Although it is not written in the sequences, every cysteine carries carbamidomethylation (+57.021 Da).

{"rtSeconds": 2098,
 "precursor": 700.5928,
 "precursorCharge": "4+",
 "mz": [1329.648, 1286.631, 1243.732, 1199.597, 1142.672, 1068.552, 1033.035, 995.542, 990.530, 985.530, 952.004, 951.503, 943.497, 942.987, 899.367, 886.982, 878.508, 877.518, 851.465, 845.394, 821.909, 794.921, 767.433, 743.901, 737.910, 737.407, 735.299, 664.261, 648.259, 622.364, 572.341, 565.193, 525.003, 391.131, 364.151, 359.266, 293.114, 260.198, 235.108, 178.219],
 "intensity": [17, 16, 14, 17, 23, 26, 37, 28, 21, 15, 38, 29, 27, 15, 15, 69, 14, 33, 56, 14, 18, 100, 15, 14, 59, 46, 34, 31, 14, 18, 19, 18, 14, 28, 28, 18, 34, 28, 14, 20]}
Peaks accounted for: 260.198 (y2 +LK), 359.266 (y3 +V), 877.518 (y7), 1142.672 (y9 +HK), 622.364 (y10++ +T), 737.407 (y12++ +TE), 794.921 (y13++ +D), 851.465 (y14++ +L), 886.982 (y15++ +A), 951.503 (y16++ +E), 1033.035 (y17++ +Y), 1068.552 (y18++ +A), 565.193 (b5), 664.261 (b6 +V), 735.299 (b7 +A), 942.987 (y16-NH3++), 235.108 (int. AY), 293.114 (int. YE), 364.151 (int. AYE), 391.131 (int. M[Oxidation]DQ), 737.910 (y12++ 13C), 943.497 (y16-NH3++ 13C), 952.004 (y16++ 13C)
Peptide matches:
1) SSM[Oxidation]DQVAYEALDTETHKNIQYVLK (99%)
Chemical formula: C121H191N31O43S; Precursor error: -0.4 ppm; Intensity explained: 74%; Species: Flavobacterium johnsoniae; Residues the ladder does not order: S1-Q5, T13-E14, H16-K17, N18-Y21, L23-K24

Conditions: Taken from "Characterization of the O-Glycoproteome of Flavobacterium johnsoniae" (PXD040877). In terms of species, the sample is from Flavobacterium johnsoniae UW101. Recorded for this sample: strain: UW101; extract: SDS-PAGE gel bands, trypsin digest. Protein cleavage by trypsin. Instrument | Orbitrap Fusion Lumos.